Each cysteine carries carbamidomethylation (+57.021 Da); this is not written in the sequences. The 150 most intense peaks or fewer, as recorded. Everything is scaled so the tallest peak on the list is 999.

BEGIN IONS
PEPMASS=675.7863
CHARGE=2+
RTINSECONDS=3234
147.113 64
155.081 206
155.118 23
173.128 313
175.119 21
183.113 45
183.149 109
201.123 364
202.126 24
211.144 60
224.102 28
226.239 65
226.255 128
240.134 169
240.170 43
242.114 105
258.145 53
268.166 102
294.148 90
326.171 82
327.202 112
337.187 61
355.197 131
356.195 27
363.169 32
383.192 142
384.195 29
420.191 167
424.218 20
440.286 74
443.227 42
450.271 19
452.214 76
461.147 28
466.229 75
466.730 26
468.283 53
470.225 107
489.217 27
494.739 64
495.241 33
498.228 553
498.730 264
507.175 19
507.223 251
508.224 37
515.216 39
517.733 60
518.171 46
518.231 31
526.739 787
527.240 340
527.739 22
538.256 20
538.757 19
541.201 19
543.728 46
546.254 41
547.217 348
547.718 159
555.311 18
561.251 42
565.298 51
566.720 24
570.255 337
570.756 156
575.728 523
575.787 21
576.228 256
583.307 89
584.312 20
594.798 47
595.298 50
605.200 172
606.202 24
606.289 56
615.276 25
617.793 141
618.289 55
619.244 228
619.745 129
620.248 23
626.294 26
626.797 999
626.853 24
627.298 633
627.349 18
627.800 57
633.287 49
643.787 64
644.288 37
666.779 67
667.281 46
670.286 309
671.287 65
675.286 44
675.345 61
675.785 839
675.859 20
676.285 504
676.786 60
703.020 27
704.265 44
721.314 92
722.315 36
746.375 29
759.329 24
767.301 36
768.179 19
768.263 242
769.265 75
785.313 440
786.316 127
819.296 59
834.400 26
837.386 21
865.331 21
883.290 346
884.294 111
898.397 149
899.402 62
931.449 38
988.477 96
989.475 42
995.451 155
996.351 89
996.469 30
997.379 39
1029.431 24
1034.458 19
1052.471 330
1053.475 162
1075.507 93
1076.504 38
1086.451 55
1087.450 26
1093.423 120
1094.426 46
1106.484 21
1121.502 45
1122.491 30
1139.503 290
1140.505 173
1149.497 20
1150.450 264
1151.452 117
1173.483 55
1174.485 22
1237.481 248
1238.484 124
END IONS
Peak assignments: 147.113 -> y1 +K, 294.148 -> y2 +M[Oxidation], 461.147 -> y3 +S[Phospho], 518.171 -> y4 +G, 605.200 -> y5 +S, 768.263 -> y6 +Y, 883.290 -> y7 +D, 1093.423 -> y9 +PL, 547.217 -> y9^2, 1150.450 -> y10 +G, 575.728 -> y10^2, 1237.481 -> y11 +S, 619.244 -> y11^2, 201.123 -> b2 +IS, 258.145 -> b3 +G, 355.197 -> b4 +P, 468.283 -> b5 +L, 583.307 -> b6 +D, 746.375 -> b7 +Y, 363.169 -> y3-98, 420.191 -> y4-98, 507.223 -> y5-98, 541.201 -> y5-64, 670.286 -> y6-98, 704.265 -> y6-64, 785.313 -> y7-98, 819.296 -> y7-64, 898.397 -> y8-98, 995.451 -> y9-98, 1029.431 -> y9-64, 498.228 -> y9-98^2, 515.216 -> y9-64^2, 1052.471 -> y10-98, 1086.451 -> y10-64, 526.739 -> y10-98^2, 543.728 -> y10-64^2, 566.720 -> y10-18^2, 1139.503 -> y11-98, 1173.483 -> y11-64, 570.255 -> y11-98^2, 183.113 -> b2-18, 240.134 -> b3-18, 337.187 -> b4-18, 450.271 -> b5-18, 565.298 -> b6-18, 1106.484 -> b11-98, 173.128 -> a2, 327.202 -> a4, 440.286 -> a5, 555.311 -> a6, 626.797 -> prec-98^2, 643.787 -> prec-64^2, 666.779 -> prec-18^2, 675.785 -> prec^2, 155.081 -> int(GP), 183.149 -> int(PL-28), 211.144 -> int(PL), 224.102 -> int(SGP-18), 242.114 -> int(SGP), 268.166 -> int(GPL), 326.171 -> int(PLD), 383.192 -> int(GPLD), 633.287 -> int(PLDYSG), 202.126 -> b2 isotope, 384.195 -> int(GPLD) isotope, 498.730 -> y9-98^2 isotope, 508.224 -> y5-98 isotope, 527.240 -> y10-98^2 isotope, 527.739 -> y10-98^2 2nd isotope, 547.718 -> y9^2 isotope, 570.756 -> y11-98^2 isotope, 576.228 -> y10^2 isotope, 584.312 -> b6 isotope, 606.202 -> y5 isotope, 619.745 -> y11^2 isotope, 620.248 -> y11^2 2nd isotope, 627.298 -> prec-98^2 isotope, 627.800 -> prec-98^2 2nd isotope, 644.288 -> prec-64^2 isotope, 667.281 -> prec-18^2 isotope, 671.287 -> y6-98 isotope, 676.285 -> prec^2 isotope, 676.786 -> prec^2 2nd isotope, 769.265 -> y6 isotope, 786.316 -> y7-98 isotope, 884.294 -> y7 isotope, 899.402 -> y8-98 isotope, 1053.475 -> y10-98 isotope, 1087.450 -> y10-64 isotope, 1094.426 -> y9 isotope, 1140.505 -> y11-98 isotope, 1151.452 -> y10 isotope, 1174.485 -> y11-64 isotope, 1238.484 -> y11 isotope
Assignment: ISGPLDYSGS[Phospho]M[Oxidation]K
Estimated confidence: secure
Molecular formula: C54H88N13O23PS
Matched intensity: 86%
Bond coverage: 11 of 11
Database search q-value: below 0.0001
Measured neutral mass: 1349.558 Da

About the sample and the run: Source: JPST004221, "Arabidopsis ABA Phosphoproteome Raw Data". Sample origin: Arabidopsis thaliana. The sample: strain: Col-0; genotype: wild type; material: root; treatment: abscisic acid (ABA); dose: 50 µM; time: 0 min; extract: phosphopeptide enrichment (HAMMOC). Peptides were produced with trypsin as the protease. Mass spectrometer: Q Exactive. Fragmentation method: HCD.